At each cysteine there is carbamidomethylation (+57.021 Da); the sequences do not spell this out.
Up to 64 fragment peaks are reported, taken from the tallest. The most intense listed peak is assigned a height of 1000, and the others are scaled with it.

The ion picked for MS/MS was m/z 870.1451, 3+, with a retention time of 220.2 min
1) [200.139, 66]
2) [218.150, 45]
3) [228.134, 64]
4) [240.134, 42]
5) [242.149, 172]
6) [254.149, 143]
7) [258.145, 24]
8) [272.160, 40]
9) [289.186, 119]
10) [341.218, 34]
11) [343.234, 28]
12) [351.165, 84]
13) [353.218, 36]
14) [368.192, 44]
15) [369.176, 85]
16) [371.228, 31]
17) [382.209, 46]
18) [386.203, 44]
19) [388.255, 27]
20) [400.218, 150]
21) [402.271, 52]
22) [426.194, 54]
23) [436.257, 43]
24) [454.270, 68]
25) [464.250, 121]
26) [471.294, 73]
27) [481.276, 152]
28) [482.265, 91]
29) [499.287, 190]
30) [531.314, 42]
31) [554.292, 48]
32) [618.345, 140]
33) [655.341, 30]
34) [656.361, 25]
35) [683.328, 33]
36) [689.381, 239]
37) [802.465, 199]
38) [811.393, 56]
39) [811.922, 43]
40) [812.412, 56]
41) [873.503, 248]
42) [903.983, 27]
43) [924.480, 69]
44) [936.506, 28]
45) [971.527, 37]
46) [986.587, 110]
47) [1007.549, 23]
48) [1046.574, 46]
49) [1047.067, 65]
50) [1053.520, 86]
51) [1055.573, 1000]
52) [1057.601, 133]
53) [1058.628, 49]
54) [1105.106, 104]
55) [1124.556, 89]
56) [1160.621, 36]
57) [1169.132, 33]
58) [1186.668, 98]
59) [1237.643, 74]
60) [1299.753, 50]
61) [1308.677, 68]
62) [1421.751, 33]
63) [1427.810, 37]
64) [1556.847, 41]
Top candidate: GTIQVPAAADKEQLEALALASEIAAK, 99%
Elemental formula: C114H194N30O39
Marked peaks: 200.14 -> y2-H2O | 218.15 -> y2 | 228.13 -> internal-QV | 240.13 -> internal-PAA | 242.15 -> internal-IQ | 254.15 -> b3-H2O | 258.15 -> internal-KE | 272.16 -> b3 | 289.19 -> y3 | 341.22 -> internal-IQV | 368.19 -> internal-KEQ-H2O | 382.21 -> b4-H2O | 386.20 -> internal-KEQ | 400.22 -> b4 | 402.27 -> y4 | 471.29 -> a5 | 481.28 -> b5-H2O | 482.27 -> b5-NH3 | 499.29 -> b5 | 531.31 -> y5 | 554.29 -> internal-PAAADK | 618.35 -> y6 | 655.34 -> b13²⁺ | 689.38 -> y7 | 802.47 -> y8 | 811.92 -> b16²⁺ | 873.50 -> y9 | 903.98 -> b18²⁺ | 924.48 -> b10 | 971.53 -> y19²⁺ | 986.59 -> y10 | 1046.57 -> y21-H2O²⁺ | 1047.07 -> y21-NH3²⁺ | 1055.57 -> y21²⁺ | 1105.11 -> y22²⁺ | 1160.62 -> b23²⁺ | 1169.13 -> y23²⁺ | 1186.67 -> y12 | 1299.75 -> y13 | 1427.81 -> y14 | 1556.85 -> y15

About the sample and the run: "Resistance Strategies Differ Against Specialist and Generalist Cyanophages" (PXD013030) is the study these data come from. Conditions of this sample: organism: Synechococcus; treatment: cyanophage infection. enzyme=trypsin. Instrument: Q Exactive, HCD.